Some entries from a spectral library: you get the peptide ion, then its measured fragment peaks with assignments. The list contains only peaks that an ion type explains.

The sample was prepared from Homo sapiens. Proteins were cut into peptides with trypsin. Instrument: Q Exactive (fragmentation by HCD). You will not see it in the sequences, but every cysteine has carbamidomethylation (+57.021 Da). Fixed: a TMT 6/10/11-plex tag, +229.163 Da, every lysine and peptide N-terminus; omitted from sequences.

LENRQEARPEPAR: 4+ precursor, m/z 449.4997
{158.093, 0.134} y(1)-NH3+
{169.097, 0.054} internal-PA
{175.119, 0.771} y(1)+
{199.108, 0.134} internal-PE-CO
{227.103, 0.157} internal-PE
{230.170, 0.738} cleaved tag
{285.156, 0.106} y(5)++
{315.260, 0.251} a(1)+
{326.182, 0.281} y(3)-NH3+
{343.209, 1.000} y(3)+
{343.254, 0.417} b(1)+
{371.724, 0.353} b(4)++
{398.725, 0.698} y(7)++
{409.566, 0.164} b(8)+++
{427.239, 0.057} b(5)-NH3++
{435.753, 0.222} b(5)++
{441.900, 0.531} y(11)+++
{444.303, 0.179} a(2)+
{454.240, 0.318} y(4)-H2O+
{463.247, 0.227} y(8)++
{472.254, 0.132} y(4)+
{472.297, 0.619} b(2)+
{484.931, 0.287} b(10)+++
{491.763, 0.052} b(6)-NH3++
{500.275, 0.360} b(6)++
{517.282, 0.100} b(11)+++
{518.274, 0.053} y(9)-H2O++
{518.764, 0.198} y(9)-NH3++
{527.276, 0.278} y(9)++
{535.796, 0.179} b(7)++
{569.305, 0.886} y(5)+
{586.341, 0.166} b(3)+
{605.330, 0.321} y(10)++
{725.413, 0.103} y(6)+
Conf.: very high

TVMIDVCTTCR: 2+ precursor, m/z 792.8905
{133.043, 0.151} Imm-C(cam)
{158.092, 0.110} y(1)-NH3+
{175.119, 0.369} y(1)+
{230.170, 1.000} cleaved tag
{262.086, 0.096} internal-CT
{303.224, 0.206} a(1)+
{318.123, 0.226} y(2)-NH3+
{331.218, 0.495} b(1)+
{335.150, 0.048} y(2)+
{360.158, 0.045} internal-MID
{402.292, 0.155} a(2)+
{412.276, 0.059} b(2)-H2O+
{430.287, 0.299} b(2)+
{436.197, 0.050} y(3)+
{533.331, 0.049} a(3)+
{537.244, 0.044} y(4)+
{561.328, 0.416} b(3)+
{674.412, 0.157} b(4)+
{680.251, 0.047} y(5)-NH3+
{789.438, 0.811} b(5)+
{796.344, 0.746} y(6)+
{888.503, 0.222} b(6)+
{911.373, 0.177} y(7)+
{1024.458, 0.164} y(8)+
{1048.538, 0.103} b(7)+
{1155.496, 0.287} y(9)+
{1254.559, 0.222} y(10)+
Conf.: very high

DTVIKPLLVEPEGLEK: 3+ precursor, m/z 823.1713
{183.149, 0.063} internal-PL-CO
{211.144, 0.080} internal-PL
{227.103, 0.219} internal-EP
{230.170, 1.000} cleaved tag
{345.197, 0.233} b(1)+
{376.276, 0.523} y(1)+
{418.251, 0.067} a(2)+
{446.245, 0.189} b(2)+
{451.263, 0.078} y(6)++
{505.318, 0.225} y(2)+
{508.331, 0.510} b(5)++
{517.318, 0.092} a(3)+
{545.314, 0.293} b(3)+
{556.857, 0.092} b(6)++
{613.400, 0.556} b(7)++
{658.398, 0.224} b(4)+
{669.942, 0.653} b(8)++
{675.424, 0.419} y(4)+
{719.476, 0.326} b(9)++
{783.998, 0.360} b(10)++
{804.466, 0.131} y(5)+
{817.173, 0.061} prec-H2O+++
{901.520, 0.874} y(6)+
{905.561, 0.060} y(12)++
{1012.549, 0.084} y(7)-H2O+
{1015.657, 0.174} b(5)+
{1030.562, 0.228} y(7)+
{1129.633, 0.184} y(8)+
{1242.718, 0.075} y(9)+
{1452.857, 0.205} y(11)+
Conf.: very high

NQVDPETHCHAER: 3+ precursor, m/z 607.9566
{158.092, 0.054} y(1)-NH3+
{175.118, 0.146} y(1)+
{230.170, 0.157} cleaved tag
{239.113, 0.085} internal-TH
{298.096, 0.183} internal-HC
{344.214, 0.138} b(1)+
{405.176, 0.135} y(6)++
{472.271, 0.559} b(2)+
{512.258, 0.197} y(4)+
{568.747, 0.116} y(9)++
{571.340, 0.149} b(3)+
{672.289, 0.411} y(5)+
{686.366, 1.000} b(4)+
{809.346, 0.337} y(6)+
{910.395, 0.114} y(7)+
Conf.: very high